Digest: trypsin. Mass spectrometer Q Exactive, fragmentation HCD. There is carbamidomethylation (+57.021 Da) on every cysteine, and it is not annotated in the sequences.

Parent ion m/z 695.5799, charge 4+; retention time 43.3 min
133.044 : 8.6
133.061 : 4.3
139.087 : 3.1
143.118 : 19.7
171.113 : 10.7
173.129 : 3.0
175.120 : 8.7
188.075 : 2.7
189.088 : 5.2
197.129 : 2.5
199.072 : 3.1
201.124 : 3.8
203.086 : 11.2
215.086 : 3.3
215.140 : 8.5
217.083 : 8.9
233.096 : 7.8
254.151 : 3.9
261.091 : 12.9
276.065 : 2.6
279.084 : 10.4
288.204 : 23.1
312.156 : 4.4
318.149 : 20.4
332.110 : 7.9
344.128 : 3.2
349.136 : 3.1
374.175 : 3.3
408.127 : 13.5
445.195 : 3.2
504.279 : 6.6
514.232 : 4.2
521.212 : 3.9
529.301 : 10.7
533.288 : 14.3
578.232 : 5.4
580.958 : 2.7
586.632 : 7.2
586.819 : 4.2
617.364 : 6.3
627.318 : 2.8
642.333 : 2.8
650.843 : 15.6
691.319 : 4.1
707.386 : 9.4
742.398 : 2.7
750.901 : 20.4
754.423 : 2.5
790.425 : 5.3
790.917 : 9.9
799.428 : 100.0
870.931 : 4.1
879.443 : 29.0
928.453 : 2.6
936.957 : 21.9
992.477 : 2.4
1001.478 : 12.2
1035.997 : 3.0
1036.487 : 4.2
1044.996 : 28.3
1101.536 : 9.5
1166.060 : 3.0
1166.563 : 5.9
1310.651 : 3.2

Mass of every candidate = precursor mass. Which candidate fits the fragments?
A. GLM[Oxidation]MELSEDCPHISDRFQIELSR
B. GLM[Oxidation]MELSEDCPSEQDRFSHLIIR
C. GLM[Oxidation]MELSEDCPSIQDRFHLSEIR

Which one? C, GLM[Oxidation]MELSEDCPSIQDRFHLSEIR.

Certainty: 0.95
Other contenders: GLMM[Oxidation]ELSEDCPSIQDRFHLSEIR, 0.05
Peak annotations (first sequence): 133.044 -> immonium C(cam), 143.118 -> a2, 171.113 -> b2, 173.129 -> internal-LS-CO, 175.120 -> y1, 189.088 -> internal-SE-CO, 199.072 -> internal-SE-H2O, 201.124 -> internal-LS, 217.083 -> internal-SE, 233.096 -> internal-ME-CO, 254.151 -> b3-CH4SO, 261.091 -> internal-ME, 276.065 -> internal-DC, 279.084 -> internal-M[Oxidation]M, 288.204 -> y2, 318.149 -> b3, 332.110 -> internal-SED, 374.175 -> internal-MEL, 408.127 -> internal-M[Oxidation]ME, 445.195 -> internal-LSED, 504.279 -> y4, 514.232 -> b5-CH4SO, 521.212 -> internal-LM[Oxidation]ME, 529.301 -> y8^2, 533.288 -> y13^3, 578.232 -> b5, 586.632 -> y14^3, 586.819 -> y9^2, 617.364 -> y5, 627.318 -> b6-CH4SO, 642.333 -> y10-NH3^2, 650.843 -> y10^2, 691.319 -> b6, 707.386 -> y11^2, 750.901 -> y12^2, 754.423 -> y6, 790.425 -> y13-H2O^2, 790.917 -> y13-NH3^2, 799.428 -> y13^2, 870.931 -> y14-NH3^2, 879.443 -> y14^2, 928.453 -> y15-NH3^2, 936.957 -> y15^2, 992.477 -> y16-H2O^2, 1001.478 -> y16^2, 1035.997 -> y17-H2O^2, 1036.487 -> y17-NH3^2, 1044.996 -> y17^2, 1101.536 -> y18^2, 1166.060 -> y19^2, 1166.563 -> y19^2 M+1